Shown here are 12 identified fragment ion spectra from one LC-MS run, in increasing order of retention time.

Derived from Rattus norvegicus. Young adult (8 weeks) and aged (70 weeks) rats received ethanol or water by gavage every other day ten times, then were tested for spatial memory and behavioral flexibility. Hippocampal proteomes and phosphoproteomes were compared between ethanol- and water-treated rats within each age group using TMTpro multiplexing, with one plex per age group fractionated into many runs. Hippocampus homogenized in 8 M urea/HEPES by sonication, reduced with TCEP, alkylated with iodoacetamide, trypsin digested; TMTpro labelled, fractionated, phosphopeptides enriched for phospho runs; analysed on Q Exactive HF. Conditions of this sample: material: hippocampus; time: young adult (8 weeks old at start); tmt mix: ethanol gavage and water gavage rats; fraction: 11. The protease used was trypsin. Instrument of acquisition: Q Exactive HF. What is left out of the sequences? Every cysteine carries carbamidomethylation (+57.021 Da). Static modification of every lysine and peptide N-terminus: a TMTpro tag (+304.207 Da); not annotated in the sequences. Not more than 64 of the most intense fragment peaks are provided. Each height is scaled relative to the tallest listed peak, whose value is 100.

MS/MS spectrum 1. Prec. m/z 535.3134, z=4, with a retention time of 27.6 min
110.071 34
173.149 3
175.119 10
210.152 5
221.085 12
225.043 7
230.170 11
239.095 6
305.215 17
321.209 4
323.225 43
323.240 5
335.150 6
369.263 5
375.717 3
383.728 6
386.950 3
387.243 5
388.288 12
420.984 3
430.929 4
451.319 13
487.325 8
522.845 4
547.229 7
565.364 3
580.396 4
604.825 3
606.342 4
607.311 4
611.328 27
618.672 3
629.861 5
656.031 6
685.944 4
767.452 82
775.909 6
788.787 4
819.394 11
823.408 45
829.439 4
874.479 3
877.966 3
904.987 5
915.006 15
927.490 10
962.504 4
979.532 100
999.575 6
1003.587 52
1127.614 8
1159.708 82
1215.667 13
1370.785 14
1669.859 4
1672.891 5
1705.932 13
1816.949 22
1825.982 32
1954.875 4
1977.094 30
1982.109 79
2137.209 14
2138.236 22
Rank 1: KVHADPDCRK (0.99)
Modifications: only the fixed ones | Error: -0.1 ppm | Bond coverage: 6 of 9 | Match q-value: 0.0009 | Neutral mass: 2137.224 Da | Order taken from the database: V2-H3, P6-D7, C8-R9
Annotation:
110.071  immonium H
305.215  tag ion
369.263  b1(2+)
375.717  y3-NH3(2+)
387.243  b5(3+)
451.319  y1
487.325  b3(2+)
522.845  b4(2+)
767.452  y3
962.504  y5-NH3
979.532  y5
1159.708  b5
2138.236  p

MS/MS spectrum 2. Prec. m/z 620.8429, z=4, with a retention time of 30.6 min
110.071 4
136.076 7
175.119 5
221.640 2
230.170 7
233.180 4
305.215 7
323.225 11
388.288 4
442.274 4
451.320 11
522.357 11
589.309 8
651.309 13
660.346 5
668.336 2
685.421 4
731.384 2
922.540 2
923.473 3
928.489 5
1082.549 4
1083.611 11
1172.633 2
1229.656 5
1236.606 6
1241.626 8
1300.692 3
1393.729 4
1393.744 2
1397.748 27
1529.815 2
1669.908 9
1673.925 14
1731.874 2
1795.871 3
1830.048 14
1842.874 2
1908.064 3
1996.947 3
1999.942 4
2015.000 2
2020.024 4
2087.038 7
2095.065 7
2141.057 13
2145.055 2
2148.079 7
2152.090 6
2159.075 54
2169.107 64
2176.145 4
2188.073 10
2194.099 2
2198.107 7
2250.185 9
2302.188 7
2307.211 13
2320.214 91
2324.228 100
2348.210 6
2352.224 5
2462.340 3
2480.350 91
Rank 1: CADKPAGSYSGGNKR (0.90)
Modifications: only the fixed ones | Error: +0.1 ppm | Bond coverage: 7 of 14 | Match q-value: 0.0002 | Organism: Rattus norvegicus | Neutral mass: 2479.342 Da | Order taken from the database: C1-D3, S8-Y9, S10-K14
Annotation:
136.076  immonium Y
175.119  y1
305.215  tag ion
651.309  b3
922.540  y6
1083.611  b4
1172.633  y8
1229.656  y9
1300.692  y10
1397.748  y11
1830.048  y12
2480.350  p

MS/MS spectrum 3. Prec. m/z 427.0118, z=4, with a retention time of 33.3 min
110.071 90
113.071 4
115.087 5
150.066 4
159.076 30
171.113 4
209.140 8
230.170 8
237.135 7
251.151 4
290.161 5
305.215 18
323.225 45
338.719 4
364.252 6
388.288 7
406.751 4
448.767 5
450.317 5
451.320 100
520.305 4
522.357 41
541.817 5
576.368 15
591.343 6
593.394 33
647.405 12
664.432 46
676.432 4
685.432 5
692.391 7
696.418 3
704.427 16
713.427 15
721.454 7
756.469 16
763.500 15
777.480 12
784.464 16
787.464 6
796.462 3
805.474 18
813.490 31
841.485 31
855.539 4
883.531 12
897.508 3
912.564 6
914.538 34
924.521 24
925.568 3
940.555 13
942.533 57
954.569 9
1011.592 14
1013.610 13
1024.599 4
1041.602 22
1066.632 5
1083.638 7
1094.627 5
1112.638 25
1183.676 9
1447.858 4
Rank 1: SGATALHVAAAK (0.95)
Modifications: only the fixed ones | Error: +0.1 ppm | Bond coverage: 8 of 11 | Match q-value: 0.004 | Organism: Rattus norvegicus | Neutral mass: 1704.018 Da | Order taken from the database: S1-A3, T4-A5
Annotation:
110.071  immonium H
171.113  internal VA
209.140  internal HV-CO
237.135  internal HV
251.151  internal LH
305.215  tag ion
364.252  a1
451.320  y1
520.305  b3
522.357  y2
576.368  y3-NH3
593.394  y3
647.405  y4-NH3
664.432  y4
692.391  b5
763.500  y5
777.480  a6
787.464  b6-H2O
805.474  b6
883.531  y6-NH3
914.538  a7
924.521  b7-H2O
942.533  b7
1013.610  a8
1041.602  b8
1094.627  b9-H2O
1112.638  b9
1183.676  b10

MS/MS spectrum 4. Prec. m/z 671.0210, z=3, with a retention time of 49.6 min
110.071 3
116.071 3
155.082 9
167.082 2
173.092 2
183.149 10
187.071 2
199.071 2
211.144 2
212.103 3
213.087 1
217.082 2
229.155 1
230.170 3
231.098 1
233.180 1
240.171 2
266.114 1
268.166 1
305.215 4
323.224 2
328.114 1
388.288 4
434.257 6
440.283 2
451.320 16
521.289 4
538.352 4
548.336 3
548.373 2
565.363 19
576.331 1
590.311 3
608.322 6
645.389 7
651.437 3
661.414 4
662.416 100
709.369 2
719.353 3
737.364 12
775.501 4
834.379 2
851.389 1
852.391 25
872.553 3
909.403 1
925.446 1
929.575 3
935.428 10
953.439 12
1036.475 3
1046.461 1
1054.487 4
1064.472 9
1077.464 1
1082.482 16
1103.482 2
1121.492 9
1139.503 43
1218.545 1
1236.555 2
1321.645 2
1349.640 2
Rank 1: ESSEDTEGPLPNK (0.99)
Modifications: only the fixed ones | Error: +0.5 ppm | Bond coverage: 12 of 12 | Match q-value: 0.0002 | Organism: Rattus norvegicus | Neutral mass: 2010.041 Da | Order taken from the database: none
Annotation:
155.082  internal GP
183.149  internal PL-CO
187.071  internal EG
199.071  internal SE-H2O
211.144  internal PL
212.103  internal PN
213.087  internal TE-H2O
217.082  internal SE
231.098  internal TE
268.166  internal GPL
305.215  tag ion
434.257  b1
451.320  y1
521.289  b2
548.336  y2-NH3
565.363  y2
590.311  b3-H2O
608.322  b3
645.389  y3-NH3
662.416  y3
709.369  a4
719.353  b4-H2O
737.364  b4
775.501  y4
834.379  b5-H2O
852.391  b5
872.553  y5
925.446  a6
929.575  y6
935.428  b6-H2O
953.439  b6
1054.487  a7
1064.472  b7-H2O
1082.482  b7
1121.492  b8-H2O
1139.503  b8
1218.545  b9-H2O
1236.555  b9
1321.645  a10
1349.640  b10

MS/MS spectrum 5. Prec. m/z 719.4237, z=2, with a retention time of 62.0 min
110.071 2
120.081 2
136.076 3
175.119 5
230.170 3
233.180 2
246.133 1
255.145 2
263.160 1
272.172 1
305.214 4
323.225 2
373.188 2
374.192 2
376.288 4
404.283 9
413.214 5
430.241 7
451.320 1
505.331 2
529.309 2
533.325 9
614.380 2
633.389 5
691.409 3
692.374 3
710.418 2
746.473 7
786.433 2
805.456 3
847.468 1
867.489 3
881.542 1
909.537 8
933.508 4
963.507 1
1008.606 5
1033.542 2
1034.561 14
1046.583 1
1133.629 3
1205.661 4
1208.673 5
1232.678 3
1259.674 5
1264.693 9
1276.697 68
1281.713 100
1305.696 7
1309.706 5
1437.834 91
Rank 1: VTQLYVPASR (0.99)
Modifications: only the fixed ones | Error: +1.1 ppm | Bond coverage: 7 of 9 | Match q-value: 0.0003 | Neutral mass: 1436.833 Da | Order taken from the database: P7-S9
Annotation:
136.076  immonium Y
175.119  y1
305.214  tag ion
376.288  a1
404.283  b1
413.214  y4-NH3
430.241  y4
505.331  b2
529.309  y5
633.389  b3
692.374  y6
710.418  p-H2O(2+)
746.473  b4
805.456  y7
881.542  a5
909.537  b5
933.508  y8
1008.606  b6
1034.561  y9
1437.834  p

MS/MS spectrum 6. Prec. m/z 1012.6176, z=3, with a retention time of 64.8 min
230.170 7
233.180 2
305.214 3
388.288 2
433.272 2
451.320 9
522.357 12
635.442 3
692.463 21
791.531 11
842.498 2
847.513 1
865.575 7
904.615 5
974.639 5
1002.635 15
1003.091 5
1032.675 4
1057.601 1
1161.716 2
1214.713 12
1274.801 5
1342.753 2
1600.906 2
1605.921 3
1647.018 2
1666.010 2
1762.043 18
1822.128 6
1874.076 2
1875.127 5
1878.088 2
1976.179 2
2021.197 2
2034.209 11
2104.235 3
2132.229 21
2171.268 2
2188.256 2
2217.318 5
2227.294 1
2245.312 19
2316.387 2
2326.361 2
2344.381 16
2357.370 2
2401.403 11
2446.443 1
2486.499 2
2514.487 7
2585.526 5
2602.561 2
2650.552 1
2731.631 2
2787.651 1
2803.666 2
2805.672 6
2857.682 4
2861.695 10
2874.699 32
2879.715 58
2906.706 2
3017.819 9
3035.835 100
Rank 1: QKHPDKDLEQLVGIAK (0.99)
Modifications: only the fixed ones | Error: +0.8 ppm | Bond coverage: 14 of 15 | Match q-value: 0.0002 | Organism: Rattus norvegicus | Neutral mass: 3034.831 Da | Order taken from the database: P4-D5
Annotation:
305.214  tag ion
433.272  b1
451.320  y1
522.357  y2
635.442  y3
692.463  y4
791.531  y5
865.575  b2
904.615  y6
974.639  a3
1002.635  b3
1032.675  y7
1161.716  y8
1214.713  b5
1274.801  y9
1647.018  b6
1762.043  b7
1822.128  y11
1875.127  b8
2034.209  y13
2104.235  a10
2132.229  b10
2171.268  y14
2217.318  a11
2227.294  b11-H2O
2245.312  b11
2316.387  a12
2326.361  b12-H2O
2344.381  b12
2401.403  b13
2486.499  a14
2514.487  b14
2585.526  b15
3035.835  p

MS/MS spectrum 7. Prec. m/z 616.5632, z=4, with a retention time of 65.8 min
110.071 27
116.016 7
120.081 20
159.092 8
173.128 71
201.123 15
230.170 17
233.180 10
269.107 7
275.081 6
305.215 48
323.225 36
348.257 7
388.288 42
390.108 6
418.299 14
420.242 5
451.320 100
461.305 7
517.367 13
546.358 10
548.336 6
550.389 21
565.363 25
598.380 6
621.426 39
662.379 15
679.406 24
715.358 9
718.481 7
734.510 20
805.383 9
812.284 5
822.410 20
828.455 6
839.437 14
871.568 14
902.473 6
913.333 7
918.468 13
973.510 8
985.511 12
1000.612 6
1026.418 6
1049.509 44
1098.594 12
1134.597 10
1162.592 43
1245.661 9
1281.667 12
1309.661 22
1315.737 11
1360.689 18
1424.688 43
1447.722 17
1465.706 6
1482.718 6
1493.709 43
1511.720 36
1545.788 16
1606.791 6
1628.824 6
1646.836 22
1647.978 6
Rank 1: M(+15.99)HESLMLFDSICNNK (0.90) or MHESLM(+15.99)LFDSICNNK (0.05)
Positional isomers that this scan does not fully resolve.
Modifications: oxidation on M1 | Error: -0.7 ppm | Bond coverage: 11 of 14 | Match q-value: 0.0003 | Neutral mass: 2462.224 Da | Order taken from the database: M1-S4
Annotation (first sequence):
110.071  immonium H
120.081  immonium F
173.128  internal SL-CO
201.123  internal SL
275.081  internal CN
305.215  tag ion
451.320  y1
548.336  y2-NH3
565.363  y2
662.379  y3-NH3
679.406  y3
805.383  b4
822.410  y4-NH3
839.437  y4
918.468  b5
985.511  b6-CH4SO
1049.509  b6
1098.594  b7-CH4SO
1134.597  a7
1162.592  b7
1245.661  b8-CH4SO
1281.667  a8
1309.661  b8
1360.689  b9-CH4SO
1424.688  b9
1447.722  b10-CH4SO
1493.709  b10-H2O
1511.720  b10
1606.791  b11-H2O

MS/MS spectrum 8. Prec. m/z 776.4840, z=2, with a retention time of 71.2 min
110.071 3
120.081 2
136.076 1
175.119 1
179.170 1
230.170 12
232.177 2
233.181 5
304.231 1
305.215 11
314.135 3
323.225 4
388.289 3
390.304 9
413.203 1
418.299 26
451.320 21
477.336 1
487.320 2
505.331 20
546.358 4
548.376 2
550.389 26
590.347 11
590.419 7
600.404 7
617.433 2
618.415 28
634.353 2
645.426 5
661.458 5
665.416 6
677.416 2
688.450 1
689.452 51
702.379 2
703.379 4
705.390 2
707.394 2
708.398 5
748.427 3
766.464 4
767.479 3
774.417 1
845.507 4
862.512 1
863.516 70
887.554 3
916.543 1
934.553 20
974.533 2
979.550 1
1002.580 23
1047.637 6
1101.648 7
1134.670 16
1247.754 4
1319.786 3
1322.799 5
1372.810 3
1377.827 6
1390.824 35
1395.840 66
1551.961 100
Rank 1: LSLAPTDVK (0.99)
Modifications: only the fixed ones | Error: +0.4 ppm | Bond coverage: 8 of 8 | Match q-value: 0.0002 | Neutral mass: 1550.953 Da | Order taken from the database: none
Annotation:
305.215  tag ion
314.135  internal PTD
390.304  a1
413.203  internal PTDV
418.299  b1
451.320  y1
477.336  a2
487.320  b2-H2O
505.331  b2
550.389  y2
590.419  a3
600.404  b3-H2O
618.415  b3
661.458  a4
665.416  y3
689.452  b4
766.464  y4
767.479  p-H2O(2+)
845.507  y5-H2O
863.516  y5
887.554  b6
916.543  y6-H2O
934.553  y6
1002.580  b7
1047.637  y7
1101.648  b8
1134.670  y8
1551.961  p

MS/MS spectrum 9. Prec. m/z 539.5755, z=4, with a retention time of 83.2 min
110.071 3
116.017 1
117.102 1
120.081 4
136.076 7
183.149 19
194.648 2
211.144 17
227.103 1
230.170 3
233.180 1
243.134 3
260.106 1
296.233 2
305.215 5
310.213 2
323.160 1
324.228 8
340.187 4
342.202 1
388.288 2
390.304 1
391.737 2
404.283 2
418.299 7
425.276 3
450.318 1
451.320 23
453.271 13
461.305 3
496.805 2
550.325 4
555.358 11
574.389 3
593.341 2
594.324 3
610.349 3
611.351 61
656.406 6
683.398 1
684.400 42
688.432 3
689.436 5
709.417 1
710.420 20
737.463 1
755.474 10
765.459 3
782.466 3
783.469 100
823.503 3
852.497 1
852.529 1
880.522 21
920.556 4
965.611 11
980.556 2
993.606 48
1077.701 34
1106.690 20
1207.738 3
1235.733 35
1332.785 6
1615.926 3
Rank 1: IHEVPLLEPLVCK (0.99)
Modifications: only the fixed ones | Error: -0.1 ppm | Bond coverage: 12 of 12 | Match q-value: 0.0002 | Neutral mass: 2154.273 Da | Order taken from the database: none
Annotation:
110.071  immonium H
183.149  internal PL-CO
211.144  internal PL
227.103  internal EP
243.134  internal LE
260.106  internal VC
305.215  tag ion
310.213  internal VPL
324.228  internal PLL
340.187  internal LEP
390.304  a1
418.299  b1
451.320  y1
453.271  internal PLLE
550.325  internal PLLEP
555.358  b2
593.341  y2-H2O
594.324  y2-NH3
611.351  y2
656.406  a3
684.400  b3
710.420  y3
755.474  a4
765.459  b4-H2O
783.469  b4
823.503  y4
852.529  a5
880.522  b5
920.556  y5
965.611  a6
993.606  b6
1106.690  b7
1207.738  a8
1235.733  b8
1332.785  b9

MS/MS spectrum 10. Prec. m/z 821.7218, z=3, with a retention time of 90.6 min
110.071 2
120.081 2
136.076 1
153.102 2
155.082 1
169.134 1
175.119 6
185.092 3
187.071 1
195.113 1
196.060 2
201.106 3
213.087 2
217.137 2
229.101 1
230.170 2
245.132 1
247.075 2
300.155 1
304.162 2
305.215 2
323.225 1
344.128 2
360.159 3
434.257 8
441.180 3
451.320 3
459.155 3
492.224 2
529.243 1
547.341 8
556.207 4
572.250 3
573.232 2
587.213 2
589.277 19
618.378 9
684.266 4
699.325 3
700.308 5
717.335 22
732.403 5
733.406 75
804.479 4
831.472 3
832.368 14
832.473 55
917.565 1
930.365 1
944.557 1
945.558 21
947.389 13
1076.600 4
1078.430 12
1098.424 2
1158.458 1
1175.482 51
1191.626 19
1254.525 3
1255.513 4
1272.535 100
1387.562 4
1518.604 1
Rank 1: ELADVLMDPPMDDQPGMER (0.99)
Modifications: only the fixed ones | Error: -0.7 ppm | Bond coverage: 17 of 18 | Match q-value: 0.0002 | Neutral mass: 2462.144 Da | Order taken from the database: G16-M17
Annotation:
155.082  internal PG
175.119  y1
185.092  internal DP-CO
187.071  internal AD
195.113  internal PP
201.106  internal PM-CO
213.087  internal DP
217.137  internal LM-CO
229.101  internal PM
245.132  internal LM
247.075  internal MD
300.155  internal LAD
304.162  y2
305.215  tag ion
344.128  internal MDP
360.159  internal LMD
434.257  b1
441.180  internal MDPP
459.155  internal PMDD
492.224  y4
547.341  b2
556.207  internal PPMDD
572.250  y5-NH3
587.213  internal PMDDQ
589.277  y5
618.378  b3
684.266  internal PPMDDQ
699.325  y6-H2O
700.308  y6-NH3
717.335  y6
733.406  b4
804.479  a5
832.368  y7
832.473  b5
917.565  a6
930.365  y8-NH3
945.558  b6
947.389  y8
1076.600  b7
1078.430  y9
1158.458  y10-NH3
1175.482  y10
1191.626  b8
1254.525  y11-H2O
1255.513  y11-NH3
1272.535  y11
1387.562  y12
1518.604  y13

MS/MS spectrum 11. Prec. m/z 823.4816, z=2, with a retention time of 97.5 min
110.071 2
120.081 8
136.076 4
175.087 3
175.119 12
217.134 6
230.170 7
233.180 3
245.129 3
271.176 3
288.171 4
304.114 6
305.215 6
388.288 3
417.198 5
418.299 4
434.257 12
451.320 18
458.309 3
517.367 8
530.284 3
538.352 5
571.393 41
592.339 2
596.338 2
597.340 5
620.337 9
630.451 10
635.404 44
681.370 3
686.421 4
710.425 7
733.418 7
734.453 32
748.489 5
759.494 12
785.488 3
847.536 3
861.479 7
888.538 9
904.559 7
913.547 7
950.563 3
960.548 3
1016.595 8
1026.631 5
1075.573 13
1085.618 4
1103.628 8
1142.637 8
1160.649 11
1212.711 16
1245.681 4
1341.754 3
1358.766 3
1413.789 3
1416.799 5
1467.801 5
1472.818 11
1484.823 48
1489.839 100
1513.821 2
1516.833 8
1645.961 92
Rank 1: EWIQVDLGLLR (0.99)
Modifications: only the fixed ones | Error: -2.3 ppm | Bond coverage: 10 of 10 | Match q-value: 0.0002 | Organism: Rattus norvegicus | Neutral mass: 1644.949 Da | Order taken from the database: none
Annotation:
175.119  y1
271.176  y2-NH3
305.215  tag ion
434.257  b1
458.309  y4
571.393  y5
592.339  a2
620.337  b2
686.421  y6
733.418  b3
785.488  y7
861.479  b4
913.547  y8
960.548  b5
1026.631  y9
1075.573  b6
1212.711  y10
1245.681  b8
1358.766  b9
1645.961  p

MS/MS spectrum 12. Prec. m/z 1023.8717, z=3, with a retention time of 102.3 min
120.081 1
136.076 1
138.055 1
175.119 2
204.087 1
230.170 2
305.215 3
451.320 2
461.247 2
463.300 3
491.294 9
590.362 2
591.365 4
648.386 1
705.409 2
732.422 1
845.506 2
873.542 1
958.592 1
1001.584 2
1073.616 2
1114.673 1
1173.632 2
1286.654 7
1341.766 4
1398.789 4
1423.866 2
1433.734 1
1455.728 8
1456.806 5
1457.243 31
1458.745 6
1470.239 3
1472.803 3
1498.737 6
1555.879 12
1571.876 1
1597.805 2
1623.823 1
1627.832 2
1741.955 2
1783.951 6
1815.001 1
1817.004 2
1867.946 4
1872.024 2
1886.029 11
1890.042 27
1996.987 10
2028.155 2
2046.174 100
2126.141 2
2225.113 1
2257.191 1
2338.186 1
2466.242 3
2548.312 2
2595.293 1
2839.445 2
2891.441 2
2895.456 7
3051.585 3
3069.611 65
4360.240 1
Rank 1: GLEQLLDENRVPDLTQMYQLFSR (0.99)
Modifications: only the fixed ones | Error: +0.2 ppm | Bond coverage: 14 of 22 | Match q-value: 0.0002 | Organism: Rattus norvegicus | Neutral mass: 3068.593 Da | Order taken from the database: G1-L2, N9-R10, P12-D13, L14-Q16, Y18-Q19, L20-S22
Annotation:
120.081  immonium F
136.076  immonium Y
175.119  y1
305.215  tag ion
732.422  b4
845.506  b5
958.592  b6
1073.616  b7
1286.654  y10
1472.803  b10
1498.737  y12
1571.876  b11
1597.805  y13
1783.951  b13
1867.946  y15
1996.987  y16
2126.141  b16
2225.113  y18
2257.191  b17
2338.186  y19
2466.242  y20
2548.312  b19
2595.293  y21
3069.611  p